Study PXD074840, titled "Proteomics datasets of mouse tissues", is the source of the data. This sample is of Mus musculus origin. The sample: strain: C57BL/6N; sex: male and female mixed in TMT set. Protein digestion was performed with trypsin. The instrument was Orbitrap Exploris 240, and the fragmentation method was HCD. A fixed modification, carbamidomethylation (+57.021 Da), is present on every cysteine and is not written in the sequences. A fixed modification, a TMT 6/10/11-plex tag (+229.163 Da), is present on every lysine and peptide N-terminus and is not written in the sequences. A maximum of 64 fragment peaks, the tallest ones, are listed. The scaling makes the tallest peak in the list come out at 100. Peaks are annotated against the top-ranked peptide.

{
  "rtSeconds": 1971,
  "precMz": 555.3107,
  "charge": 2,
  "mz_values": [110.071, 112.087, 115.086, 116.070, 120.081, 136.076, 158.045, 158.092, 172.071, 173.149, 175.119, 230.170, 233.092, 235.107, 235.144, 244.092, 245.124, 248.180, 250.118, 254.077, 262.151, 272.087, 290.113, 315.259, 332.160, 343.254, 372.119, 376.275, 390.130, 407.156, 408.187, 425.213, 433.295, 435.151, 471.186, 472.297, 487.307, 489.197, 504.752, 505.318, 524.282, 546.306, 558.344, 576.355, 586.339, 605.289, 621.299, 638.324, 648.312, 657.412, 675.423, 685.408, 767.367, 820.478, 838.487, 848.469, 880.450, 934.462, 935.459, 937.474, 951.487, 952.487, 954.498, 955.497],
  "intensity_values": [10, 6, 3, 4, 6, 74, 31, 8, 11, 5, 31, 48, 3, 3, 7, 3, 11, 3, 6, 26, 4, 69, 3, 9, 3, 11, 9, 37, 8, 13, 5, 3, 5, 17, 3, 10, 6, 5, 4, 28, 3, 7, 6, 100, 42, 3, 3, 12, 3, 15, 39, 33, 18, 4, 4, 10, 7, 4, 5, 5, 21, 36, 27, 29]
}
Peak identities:
175.119 → y1 +R
262.151 → y2 +S
425.213 → y3 +Y
524.282 → y4 +V
638.324 → y5 +N
767.367 → y6 +E
343.254 → b1 +I
472.297 → b2 +E
586.339 → b3 +N
685.408 → b4 +V
848.469 → b5 +Y
158.092 → y1-NH3
245.124 → y2-NH3
408.187 → y3-NH3
621.299 → y5-NH3
315.259 → a1
558.344 → a3
657.412 → a4
820.478 → a5
546.306 → p-H2O²⁺
112.087 → imm R-NH3
136.076 → imm Y
230.170 → whole tag
Rank 1: IENVYSR
Confidence: 99%
Formula: C46[13C]4H81N12[15N]O15; Intensity explained: 38%; Bond coverage: 6 of 6; Protein match: Long-chain-fatty-acid--CoA ligase 5 (Acsl5, Q8JZR0); Location: 558-564; Species: Mus musculus